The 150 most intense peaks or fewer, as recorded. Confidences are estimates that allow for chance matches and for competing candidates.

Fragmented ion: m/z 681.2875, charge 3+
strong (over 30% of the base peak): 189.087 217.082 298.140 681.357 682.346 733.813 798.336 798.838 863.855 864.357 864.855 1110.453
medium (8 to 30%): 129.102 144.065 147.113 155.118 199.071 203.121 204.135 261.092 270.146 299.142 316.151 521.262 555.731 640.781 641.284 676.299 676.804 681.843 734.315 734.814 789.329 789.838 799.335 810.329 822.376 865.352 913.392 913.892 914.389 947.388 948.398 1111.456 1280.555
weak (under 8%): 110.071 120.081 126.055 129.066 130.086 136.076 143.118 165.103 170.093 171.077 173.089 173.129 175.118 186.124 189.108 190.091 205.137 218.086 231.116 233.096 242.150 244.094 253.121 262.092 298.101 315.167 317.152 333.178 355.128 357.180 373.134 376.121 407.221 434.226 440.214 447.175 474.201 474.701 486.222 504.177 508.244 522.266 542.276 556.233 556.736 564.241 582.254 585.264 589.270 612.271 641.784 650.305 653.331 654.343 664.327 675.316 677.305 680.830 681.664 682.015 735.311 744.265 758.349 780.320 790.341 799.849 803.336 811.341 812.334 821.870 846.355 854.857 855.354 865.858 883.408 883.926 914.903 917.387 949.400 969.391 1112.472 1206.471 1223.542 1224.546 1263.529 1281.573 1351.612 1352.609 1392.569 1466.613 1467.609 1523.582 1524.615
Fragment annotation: imm H at 110.071 | internal AG at 129.066 | y1-H2O at 129.102 | y1-NH3 at 130.086 | imm Y at 136.076 | y1 at 147.113 | y2-H2O at 186.124 | a2 at 189.087 | a2 13C at 190.091 | b2-H2O at 199.071 | internal VM-CO at 203.121 | y2 at 204.135 | y2 13C at 205.137 | b2 at 217.082 | b2 13C at 218.086 | internal VM at 231.116 | internal ME-CO at 233.096 | internal AGI at 242.150 | internal DAG at 244.094 | internal ME at 261.092 | internal ME 13C at 262.092 | b3-H2O at 298.140 | b3-H2O 13C at 299.142 | y3-H2O at 315.167 | b3 at 316.151 | b3 13C at 317.152 | y3 at 333.178 | internal DAGI at 357.180 | internal EDAG at 373.134 | internal MED at 376.121 | y4 at 434.226 | internal ESTE at 447.175 | y8++ at 474.201 | y5 at 521.262 | y5 13C at 522.266 | y9++ at 555.731 | y9++ 13C at 556.233 | y9++ 13C2 at 556.736 | y10++ at 612.271 | y11++ at 640.781 | y11++ 13C at 641.284 | y11++ 13C2 at 641.784 | y6 at 650.305 | y12++ at 676.299 | y12++ 13C at 676.804 | y12++ 13C2 at 677.305 | y13++ at 733.813 | y13++ 13C at 734.315 | y13++ 13C2 at 734.814 | y13++ 13C3 at 735.311 | y14-H2O++ at 789.329 | y14-H2O++ 13C at 789.838 | y14-H2O++ 13C2 at 790.341 | y14++ at 798.336 | y14++ 13C at 798.838 | y14++ 13C2 at 799.335 | y7 at 810.329 | b15-H2O++ at 846.355 | y15-H2O++ at 854.857 | b15++ at 855.354 | y15++ at 863.855 | y15++ 13C at 864.357 | y15++ 13C2 at 864.855 | y15++ 13C3 at 865.352 | y16++ at 913.392 | y16++ 13C at 913.892 | y16++ 13C2 at 914.389 | y8 at 947.388 | y8 13C at 948.398 | y8 13C2 at 949.400 | y9 at 1110.453 | y9 13C at 1111.456 | y10 at 1223.542 | y10 13C at 1224.546 | y11-NH3 at 1263.529 | y11 at 1280.555 | y12 at 1351.612 | y12 13C at 1352.609 | b12 at 1392.569 | y13 at 1466.613 | y13 13C at 1467.609
Ranked matches: {"DTVMEDAGIYHC[Carbamidomethyl]ESTEGK": "almost certain"}
Formula: C83H128N22O34S2
Precursor mass error: +0.1 ppm
Explained intensity: 76%
Backbone bonds with an ion: 16 of 17
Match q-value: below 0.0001
Precursor neutral mass: 2040.841 Da
Order taken from the database: D1-T2

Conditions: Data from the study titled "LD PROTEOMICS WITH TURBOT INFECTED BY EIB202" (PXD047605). Source species: Scophthalmus maximus. Recorded for this sample: material: liver lipid droplets; time: 48 hours post-injection; treatment: PBS injection (control). The digesting enzyme was trypsin. Acquisition details: instrument Q Exactive HF, fragmentation HCD.